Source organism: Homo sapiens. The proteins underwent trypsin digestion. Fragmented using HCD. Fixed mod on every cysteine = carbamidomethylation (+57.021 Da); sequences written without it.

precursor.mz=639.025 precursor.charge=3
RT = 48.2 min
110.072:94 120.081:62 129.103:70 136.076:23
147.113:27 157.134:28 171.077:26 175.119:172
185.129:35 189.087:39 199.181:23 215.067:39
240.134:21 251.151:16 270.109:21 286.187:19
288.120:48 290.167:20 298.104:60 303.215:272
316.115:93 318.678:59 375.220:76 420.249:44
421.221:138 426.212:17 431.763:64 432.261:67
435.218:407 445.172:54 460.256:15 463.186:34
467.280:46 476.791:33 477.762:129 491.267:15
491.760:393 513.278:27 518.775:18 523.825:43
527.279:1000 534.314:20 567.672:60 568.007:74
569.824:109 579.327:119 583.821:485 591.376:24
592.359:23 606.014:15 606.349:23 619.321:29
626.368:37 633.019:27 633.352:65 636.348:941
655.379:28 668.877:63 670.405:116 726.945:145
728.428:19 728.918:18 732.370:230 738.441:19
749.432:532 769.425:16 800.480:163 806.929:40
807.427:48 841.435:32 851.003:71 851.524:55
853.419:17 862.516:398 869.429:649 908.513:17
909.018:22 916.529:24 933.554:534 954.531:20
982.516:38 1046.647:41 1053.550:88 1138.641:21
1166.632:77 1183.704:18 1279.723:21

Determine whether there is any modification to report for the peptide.
Yes: acetylation on the N-terminus.

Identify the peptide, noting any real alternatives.
(ac)-GDTFIRHIALLGFEKR
Estimated confidence: 99%

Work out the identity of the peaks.
y(1) (175.119), y(2) (303.215), y(3) (432.261), y(4) (579.327), y(4)++ (290.167), y(5) (636.348), y(5)++ (318.678), y(6) (749.432), y(6)++ (375.220), y(7) (862.516), y(7)++ (431.763), y(8) (933.554), y(8)++ (467.280), y(9) (1046.647), y(9)++ (523.825), y(10) (1183.704), y(11)++ (670.405), y(12)++ (726.945), y(13)++ (800.480), y(14)++ (851.003), y(14)+++ (567.672), y(15)++ (908.513), y(15)+++ (606.014), b(2) (215.067), b(3) (316.115), b(4) (463.186), b(6) (732.370), b(7) (869.429), b(7)++ (435.218), b(8) (982.516), b(8)++ (491.760), b(9) (1053.550), b(9)++ (527.279), b(10) (1166.632), b(10)++ (583.821), b(11) (1279.723), b(12)++ (668.877), b(14)++ (806.929), y(2)-NH3 (286.187), y(5)-NH3 (619.321), y(8)-NH3 (916.529), b(3)-H2O (298.104), b(4)-H2O (445.172), b(7)-H2O++ (426.212), a(3) (288.120), a(7) (841.435), a(10) (1138.641), p-H2O+++ (633.019), p-NH3+++ (633.352), internal IA-CO (157.134), internal IA (185.129), internal HI (251.151), immonium H (110.072), immonium F (120.081), y(14)+++ isotope (568.007), y(15)+++ isotope (606.349), b(14)++ isotope (807.427), y(15)++ isotope (909.018)